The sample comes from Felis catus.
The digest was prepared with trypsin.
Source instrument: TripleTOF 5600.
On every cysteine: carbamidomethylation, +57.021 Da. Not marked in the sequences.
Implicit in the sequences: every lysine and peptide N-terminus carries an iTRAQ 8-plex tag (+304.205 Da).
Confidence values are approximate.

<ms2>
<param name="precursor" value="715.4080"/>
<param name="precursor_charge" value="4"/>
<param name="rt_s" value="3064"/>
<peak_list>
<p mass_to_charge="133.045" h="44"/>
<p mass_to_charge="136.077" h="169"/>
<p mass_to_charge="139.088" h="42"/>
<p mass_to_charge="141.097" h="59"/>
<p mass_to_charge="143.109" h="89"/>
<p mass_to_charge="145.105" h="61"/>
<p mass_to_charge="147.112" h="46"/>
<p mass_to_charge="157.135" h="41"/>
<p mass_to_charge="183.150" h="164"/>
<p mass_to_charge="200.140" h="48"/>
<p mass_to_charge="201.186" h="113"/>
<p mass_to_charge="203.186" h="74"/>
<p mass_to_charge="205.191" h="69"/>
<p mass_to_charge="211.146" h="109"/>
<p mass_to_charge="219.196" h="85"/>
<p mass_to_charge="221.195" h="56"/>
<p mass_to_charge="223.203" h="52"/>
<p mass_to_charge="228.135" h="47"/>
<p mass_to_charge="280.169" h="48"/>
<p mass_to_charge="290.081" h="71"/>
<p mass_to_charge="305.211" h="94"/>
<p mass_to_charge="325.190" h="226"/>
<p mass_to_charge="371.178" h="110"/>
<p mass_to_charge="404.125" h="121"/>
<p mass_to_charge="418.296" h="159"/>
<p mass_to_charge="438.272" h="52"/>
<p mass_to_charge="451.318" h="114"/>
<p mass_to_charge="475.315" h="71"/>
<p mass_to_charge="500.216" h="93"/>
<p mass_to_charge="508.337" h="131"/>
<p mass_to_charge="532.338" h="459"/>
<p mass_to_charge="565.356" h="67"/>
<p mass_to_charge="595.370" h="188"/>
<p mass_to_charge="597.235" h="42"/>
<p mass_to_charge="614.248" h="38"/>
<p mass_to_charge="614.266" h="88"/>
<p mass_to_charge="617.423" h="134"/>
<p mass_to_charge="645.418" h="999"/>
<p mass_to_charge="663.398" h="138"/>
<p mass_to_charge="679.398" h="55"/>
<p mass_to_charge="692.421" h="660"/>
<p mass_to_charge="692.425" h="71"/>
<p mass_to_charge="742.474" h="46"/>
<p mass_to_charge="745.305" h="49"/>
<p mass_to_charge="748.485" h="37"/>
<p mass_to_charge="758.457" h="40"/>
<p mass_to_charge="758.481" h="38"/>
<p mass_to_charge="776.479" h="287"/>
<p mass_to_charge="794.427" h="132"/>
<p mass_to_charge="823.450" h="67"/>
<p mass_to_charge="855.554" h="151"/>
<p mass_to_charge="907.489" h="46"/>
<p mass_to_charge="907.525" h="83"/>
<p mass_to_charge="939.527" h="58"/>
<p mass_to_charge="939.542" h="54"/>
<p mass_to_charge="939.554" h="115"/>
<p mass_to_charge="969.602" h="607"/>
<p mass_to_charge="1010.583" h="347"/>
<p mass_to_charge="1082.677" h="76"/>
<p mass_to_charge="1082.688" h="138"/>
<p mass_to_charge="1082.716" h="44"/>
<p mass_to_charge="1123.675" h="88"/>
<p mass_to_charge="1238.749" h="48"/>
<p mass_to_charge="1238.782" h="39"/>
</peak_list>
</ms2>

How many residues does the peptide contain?
The peptide is 21 residues long.

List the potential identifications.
{"LNLPINIVGLAPLCENMPSGK": 0.99}

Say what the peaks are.
y(1) = 451.318, y(2) = 508.337, y(3) = 595.370, y(4) = 692.425, b(1) = 418.296, b(2) = 532.338, b(3) = 645.418, b(4) = 742.474, b(5) = 855.554, b(6) = 969.602, b(7) = 1082.688, b(9) = 1238.782, a(3) = 617.423, int(NL-CO) = 200.140, int(NL) = 228.135, int(CE) = 290.081, int(CEN) = 404.125, int(NLPI) = 438.272, int(PLCE) = 500.216, cleaved tag = 305.211